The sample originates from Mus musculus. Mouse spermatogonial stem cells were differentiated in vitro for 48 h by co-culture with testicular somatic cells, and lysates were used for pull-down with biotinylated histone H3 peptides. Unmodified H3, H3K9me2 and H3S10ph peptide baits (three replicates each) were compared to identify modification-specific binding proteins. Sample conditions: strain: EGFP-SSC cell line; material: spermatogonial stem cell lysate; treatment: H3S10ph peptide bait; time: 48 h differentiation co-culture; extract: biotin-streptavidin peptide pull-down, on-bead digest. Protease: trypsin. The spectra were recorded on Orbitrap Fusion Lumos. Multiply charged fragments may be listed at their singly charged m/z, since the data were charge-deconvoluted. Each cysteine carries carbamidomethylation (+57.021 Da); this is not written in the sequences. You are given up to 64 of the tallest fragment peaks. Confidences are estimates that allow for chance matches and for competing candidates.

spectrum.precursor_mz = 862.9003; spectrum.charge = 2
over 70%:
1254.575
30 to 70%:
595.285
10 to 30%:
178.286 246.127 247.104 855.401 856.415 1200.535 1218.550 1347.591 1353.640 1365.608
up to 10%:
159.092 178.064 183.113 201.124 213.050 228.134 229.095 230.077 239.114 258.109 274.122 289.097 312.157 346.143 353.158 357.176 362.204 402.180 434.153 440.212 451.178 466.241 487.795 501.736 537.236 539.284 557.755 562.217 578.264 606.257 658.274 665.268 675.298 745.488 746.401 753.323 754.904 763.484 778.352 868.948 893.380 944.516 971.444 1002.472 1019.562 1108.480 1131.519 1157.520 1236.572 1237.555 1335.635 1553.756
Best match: THNLEPYFESFINN (firm, 99%)
Mods: none
Elemental formula: C79H109N19O25
Share of listed intensity explained: 33%
Backbone bonds with an ion: 10 of 13
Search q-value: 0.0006
Precursor neutral mass: 1723.786 Da
Cleavage: one end was not made by the enzyme
Fragment annotation: 229.10 [y2-H2O], 230.08 [y2-NH3], 239.11 [b2], 247.10 [y2], 353.16 [b3], 357.18 [int. NLE], 466.24 [b4], 501.74 [b8 2+], 537.24 [int. EPYF], 578.26 [b5-NH3], 595.29 [b5], 855.40 [b7], 1002.47 [b8], 1131.52 [b9], 1200.54 [b10-H2O], 1218.55 [b10], 1347.59 [b11-H2O], 1365.61 [b11]